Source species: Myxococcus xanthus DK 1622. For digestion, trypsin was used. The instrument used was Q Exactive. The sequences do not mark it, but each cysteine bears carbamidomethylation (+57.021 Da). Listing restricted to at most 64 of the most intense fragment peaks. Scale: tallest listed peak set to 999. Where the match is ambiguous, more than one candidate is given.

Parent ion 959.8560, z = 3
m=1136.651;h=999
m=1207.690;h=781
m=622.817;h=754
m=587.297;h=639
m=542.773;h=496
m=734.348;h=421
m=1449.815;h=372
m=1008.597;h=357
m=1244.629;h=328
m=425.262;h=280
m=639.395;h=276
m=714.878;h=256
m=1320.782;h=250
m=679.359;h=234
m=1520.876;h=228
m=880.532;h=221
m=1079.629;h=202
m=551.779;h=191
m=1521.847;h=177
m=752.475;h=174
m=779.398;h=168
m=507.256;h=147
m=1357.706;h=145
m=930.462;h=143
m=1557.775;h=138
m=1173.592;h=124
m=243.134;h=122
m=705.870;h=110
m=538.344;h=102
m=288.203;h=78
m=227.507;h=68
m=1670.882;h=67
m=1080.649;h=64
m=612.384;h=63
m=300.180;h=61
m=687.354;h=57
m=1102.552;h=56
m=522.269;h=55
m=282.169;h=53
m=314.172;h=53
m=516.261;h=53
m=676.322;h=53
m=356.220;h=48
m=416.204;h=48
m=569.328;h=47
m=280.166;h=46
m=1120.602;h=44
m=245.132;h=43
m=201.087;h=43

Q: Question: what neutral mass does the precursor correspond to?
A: 2876.546 Da, obtained as 3 × (m/z − 1.00728).

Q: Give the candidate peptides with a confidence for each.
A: {"RTTYPDPVTAAALAELAGAQQITIHLR": 0.99}

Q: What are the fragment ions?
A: y2 = 288.20, y3 = 425.26, y4 = 538.34, y5 = 639.40, y6 = 752.48, y7 = 880.53, y8 = 1008.60, y9 = 1079.63, y10 = 1136.65, y11 = 1207.69, y12 = 1320.78, y13 = 1449.82, y14 = 1520.88, b4 = 522.27, b6 = 734.35, b7^2 = 416.20, b8 = 930.46, b9^2 = 516.26, b10 = 1102.55, b10^2 = 551.78, b11 = 1173.59, b11^2 = 587.30, b12 = 1244.63, b12^2 = 622.82, b13 = 1357.71, b13^2 = 679.36, b14^2 = 714.88, b15 = 1557.78, b15^2 = 779.40, b16 = 1670.88, b9-H2O^2 = 507.26, b10-H2O^2 = 542.77, b14-H2O^2 = 705.87, internal-AE = 201.09, internal-EL = 243.13, internal-LAE = 314.17

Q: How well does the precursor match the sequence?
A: From the calculated m/z, 959.8576, an error of -1.6 ppm follows.

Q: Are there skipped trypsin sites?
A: 1: after R1.

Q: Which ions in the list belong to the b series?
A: b4, b6, b7, b8, b9, b10, b11, b12, b13, b14, b15 and b16.